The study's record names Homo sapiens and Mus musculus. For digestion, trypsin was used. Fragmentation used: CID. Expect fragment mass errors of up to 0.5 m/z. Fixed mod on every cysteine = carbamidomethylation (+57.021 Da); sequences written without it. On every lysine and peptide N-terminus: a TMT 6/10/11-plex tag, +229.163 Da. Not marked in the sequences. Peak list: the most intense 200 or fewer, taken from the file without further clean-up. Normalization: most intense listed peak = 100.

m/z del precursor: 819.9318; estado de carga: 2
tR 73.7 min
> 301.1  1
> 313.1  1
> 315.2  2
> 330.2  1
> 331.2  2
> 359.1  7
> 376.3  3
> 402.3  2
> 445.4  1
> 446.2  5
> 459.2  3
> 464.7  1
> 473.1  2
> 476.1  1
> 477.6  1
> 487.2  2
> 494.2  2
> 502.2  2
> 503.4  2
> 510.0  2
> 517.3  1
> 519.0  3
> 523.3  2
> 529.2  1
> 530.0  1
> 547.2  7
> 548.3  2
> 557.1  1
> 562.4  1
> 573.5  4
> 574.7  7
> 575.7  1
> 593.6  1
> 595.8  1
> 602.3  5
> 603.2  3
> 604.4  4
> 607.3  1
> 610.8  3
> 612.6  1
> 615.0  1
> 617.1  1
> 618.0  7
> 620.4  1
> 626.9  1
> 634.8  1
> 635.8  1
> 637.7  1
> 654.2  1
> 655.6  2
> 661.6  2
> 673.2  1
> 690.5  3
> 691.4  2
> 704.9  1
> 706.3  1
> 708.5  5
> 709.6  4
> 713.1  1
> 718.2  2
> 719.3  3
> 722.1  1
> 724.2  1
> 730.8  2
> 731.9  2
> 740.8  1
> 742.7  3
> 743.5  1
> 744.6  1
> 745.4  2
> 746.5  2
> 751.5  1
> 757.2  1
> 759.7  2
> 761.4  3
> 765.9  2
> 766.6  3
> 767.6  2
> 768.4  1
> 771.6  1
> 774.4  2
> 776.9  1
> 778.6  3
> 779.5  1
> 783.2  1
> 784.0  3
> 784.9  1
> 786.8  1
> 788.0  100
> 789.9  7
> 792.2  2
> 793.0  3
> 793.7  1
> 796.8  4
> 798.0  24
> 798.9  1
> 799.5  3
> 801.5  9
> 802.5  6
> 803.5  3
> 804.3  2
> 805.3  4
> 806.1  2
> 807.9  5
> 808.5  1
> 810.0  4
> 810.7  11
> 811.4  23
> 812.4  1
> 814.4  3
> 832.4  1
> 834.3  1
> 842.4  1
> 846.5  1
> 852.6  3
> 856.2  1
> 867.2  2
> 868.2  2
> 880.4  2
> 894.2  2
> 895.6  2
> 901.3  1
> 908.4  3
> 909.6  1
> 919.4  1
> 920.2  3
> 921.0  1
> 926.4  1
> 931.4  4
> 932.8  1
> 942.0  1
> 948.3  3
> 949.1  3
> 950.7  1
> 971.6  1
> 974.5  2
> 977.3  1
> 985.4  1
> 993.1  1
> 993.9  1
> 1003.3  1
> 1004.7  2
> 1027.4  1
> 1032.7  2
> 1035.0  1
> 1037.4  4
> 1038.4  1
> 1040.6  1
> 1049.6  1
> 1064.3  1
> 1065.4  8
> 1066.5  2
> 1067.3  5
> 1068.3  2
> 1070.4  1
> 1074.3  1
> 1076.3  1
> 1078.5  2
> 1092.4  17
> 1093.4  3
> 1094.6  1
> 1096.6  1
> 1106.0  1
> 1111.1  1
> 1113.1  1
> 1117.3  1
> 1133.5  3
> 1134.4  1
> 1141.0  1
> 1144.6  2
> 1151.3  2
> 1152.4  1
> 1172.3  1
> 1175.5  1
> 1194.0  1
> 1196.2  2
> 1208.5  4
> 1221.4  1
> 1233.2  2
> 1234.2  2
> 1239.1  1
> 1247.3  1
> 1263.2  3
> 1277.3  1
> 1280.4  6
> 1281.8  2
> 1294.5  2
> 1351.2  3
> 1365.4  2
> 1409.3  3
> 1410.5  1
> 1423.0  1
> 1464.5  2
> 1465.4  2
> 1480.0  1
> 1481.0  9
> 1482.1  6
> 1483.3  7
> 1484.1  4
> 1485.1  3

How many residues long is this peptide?
12 residues in total.

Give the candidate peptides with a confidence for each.
ESTPTYENSLLR (99%)

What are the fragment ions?
359.1 = b1+, 446.2 = b2+, 547.2 = b3+, 548.3 = b3+ M+1, 602.3 = y5+, 810.7 = p-H2O++, 908.4 = b6+, 1037.4 = b7+, 1038.4 = b7+ M+1, 1092.4 = y9+, 1093.4 = y9+ M+1, 1133.5 = b8-H2O+

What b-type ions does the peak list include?
b1, b2, b3, b6 and b7.

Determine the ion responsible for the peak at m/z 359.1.
What appears at m/z 359.1 is b1+, namely the first residue (E), charge 1+.